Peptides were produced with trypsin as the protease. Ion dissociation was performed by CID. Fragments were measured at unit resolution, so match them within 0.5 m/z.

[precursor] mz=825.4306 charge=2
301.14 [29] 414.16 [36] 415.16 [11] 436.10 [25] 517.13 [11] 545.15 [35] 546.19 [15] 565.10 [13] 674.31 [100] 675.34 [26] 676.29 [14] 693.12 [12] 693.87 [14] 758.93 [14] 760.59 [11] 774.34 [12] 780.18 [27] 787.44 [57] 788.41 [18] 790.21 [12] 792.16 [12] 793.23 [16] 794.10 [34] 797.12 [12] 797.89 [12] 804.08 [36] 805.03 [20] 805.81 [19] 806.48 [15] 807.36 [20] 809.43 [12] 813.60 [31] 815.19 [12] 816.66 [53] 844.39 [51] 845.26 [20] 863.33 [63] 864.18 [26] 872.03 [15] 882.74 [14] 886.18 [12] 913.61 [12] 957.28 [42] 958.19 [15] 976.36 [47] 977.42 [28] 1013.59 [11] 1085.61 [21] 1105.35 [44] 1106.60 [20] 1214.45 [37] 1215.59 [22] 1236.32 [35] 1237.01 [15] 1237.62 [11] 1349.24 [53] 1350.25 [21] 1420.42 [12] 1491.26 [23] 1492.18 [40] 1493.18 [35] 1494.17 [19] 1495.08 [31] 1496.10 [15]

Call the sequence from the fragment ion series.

A precursor at m/z 825.4306 with charge 2+ means a neutral mass of 1648.847 Da.

y series, C-terminal residue first, counted from water plus a proton (19.018):
y(n) 436.10: +417.08 = a stretch of undetermined residues
y(n) 565.10: +129.00 = E
y(n) 693.12: +128.02 = Q
y(n) 806.48: +113.36 = L/I
y(n) 863.33: +56.85 = G
y(n) 976.36: +113.03 = L/I
y(n) 1105.35: +128.99 = E
y(n) 1236.32: +130.97 = M
y(n) 1349.24: +112.92 = L/I
Last y -> MH+ (whole peptide): 300.61 = A with the terminal +229.16

Reading the b ions from the N-terminus, with a proton (1.007) as the start:
b1 301.14: +300.13 = A with the terminal +229.16
b2 414.16: +113.02 = L/I
b3 545.15: +130.99 = M
b4 674.31: +129.16 = E
b5 787.44: +113.13 = L/I
b6 844.39: +56.95 = G
b7 957.28: +112.89 = L/I
b8 1085.61: +128.33 = Q
b9 1214.45: +128.84 = E
Whole peptide (MH+, less water) minus the last b ion: 417.39 = a stretch of undetermined residues

Reading, N- to C-terminus: (+229.16)-ALMELGLQE[417.08] (unresolved stretches are given as masses). L = Leu or Ile.

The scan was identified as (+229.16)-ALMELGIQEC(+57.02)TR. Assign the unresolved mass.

C(+57.02)TR weighs 417.179, for the gap of 417.08.
Whole peptide: calculated 1648.848 Da, measured 1648.847.

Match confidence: almost certain, 99%
Annotation: 436.10 (y(3)+) | 565.10 (y(4)+) | 693.12 (y(5)+) | 806.48 (y(6)+) | 863.33 (y(7)+) | 976.36 (y(8)+) | 1105.35 (y(9)+) | 1236.32 (y(10)+) | 1349.24 (y(11)+) | 301.14 (b(1)+) | 414.16 (b(2)+) | 545.15 (b(3)+) | 674.31 (b(4)+) | 787.44 (b(5)+) | 844.39 (b(6)+) | 957.28 (b(7)+) | 1085.61 (b(8)+) | 1214.45 (b(9)+) | 517.13 (a(3)+) | 816.66 (p-H2O++) | 415.16 (b(2)+ isotope) | 546.19 (b(3)+ isotope) | 675.34 (b(4)+ isotope) | 788.41 (b(5)+ isotope) | 845.26 (b(6)+ isotope) | 864.18 (y(7)+ isotope) | 958.19 (b(7)+ isotope) | 977.42 (y(8)+ isotope) | 1215.59 (b(9)+ isotope) | 1350.25 (y(11)+ isotope)